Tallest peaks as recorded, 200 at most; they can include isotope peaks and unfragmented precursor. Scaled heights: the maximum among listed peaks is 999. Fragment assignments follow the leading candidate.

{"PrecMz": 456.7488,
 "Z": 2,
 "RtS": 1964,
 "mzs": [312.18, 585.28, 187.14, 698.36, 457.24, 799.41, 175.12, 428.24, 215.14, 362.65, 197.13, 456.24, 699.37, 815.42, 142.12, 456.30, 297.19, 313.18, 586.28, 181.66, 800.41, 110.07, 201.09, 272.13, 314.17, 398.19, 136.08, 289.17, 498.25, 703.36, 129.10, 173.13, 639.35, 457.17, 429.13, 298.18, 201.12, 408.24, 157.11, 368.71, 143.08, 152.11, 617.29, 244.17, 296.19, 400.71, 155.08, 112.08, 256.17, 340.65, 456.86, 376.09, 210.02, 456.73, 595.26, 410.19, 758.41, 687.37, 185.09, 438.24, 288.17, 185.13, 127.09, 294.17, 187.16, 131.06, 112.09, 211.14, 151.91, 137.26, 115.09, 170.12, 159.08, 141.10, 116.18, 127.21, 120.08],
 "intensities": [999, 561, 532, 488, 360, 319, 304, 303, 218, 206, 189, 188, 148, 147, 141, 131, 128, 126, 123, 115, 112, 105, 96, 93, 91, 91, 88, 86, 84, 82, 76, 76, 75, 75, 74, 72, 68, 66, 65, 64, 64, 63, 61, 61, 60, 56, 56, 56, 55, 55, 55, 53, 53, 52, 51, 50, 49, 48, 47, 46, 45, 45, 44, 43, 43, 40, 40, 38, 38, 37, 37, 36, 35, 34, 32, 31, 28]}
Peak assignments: 175.12 (y1), 312.18 (y2), 498.25 (y4), 585.28 (y5), 698.36 (y6), 799.41 (y7), 215.14 (b2), 157.11 (y1-H2O), 294.17 (y2-H2O), 197.13 (b2-H2O), 187.14 (a2), 159.08 (internal SA), 173.13 (internal LS-CO), 201.12 (internal LS), 110.07 (immonium H), 112.09 (immonium R-NH3), 313.18 (y2 isotope), 586.28 (y5 isotope), 699.37 (y6 isotope), 800.41 (y7 isotope)
Proposed peptide: ITLSADHR
Confidence: 99%
Runners-up: none in contention
Modifications: none
Elemental formula: C38H65N13O13
Precursor mass error: +0.6 ppm
Matched intensity: 51%
Backbone bonds with an ion: 6 of 7
From protein: Transcriptional regulator MraZ (mraZ, P9WJN9)
Residues: 87-94
Protein's organism: Mycobacterium tuberculosis
Measured neutral mass: 911.483 Da

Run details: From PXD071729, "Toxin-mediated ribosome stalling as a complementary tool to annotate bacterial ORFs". The sample was obtained from Mycobacterium tuberculosis H37Rv. Cultures induced with anhydrotetracycline 36 h, labelled with azidohomoalanine 12 h; newly synthesized proteins captured on alkyne click-chemistry resin, on-column trypsin digestion; label-free LC-MS/MS on Orbitrap Eclipse. The digesting enzyme was trypsin. The instrument used was Orbitrap Eclipse.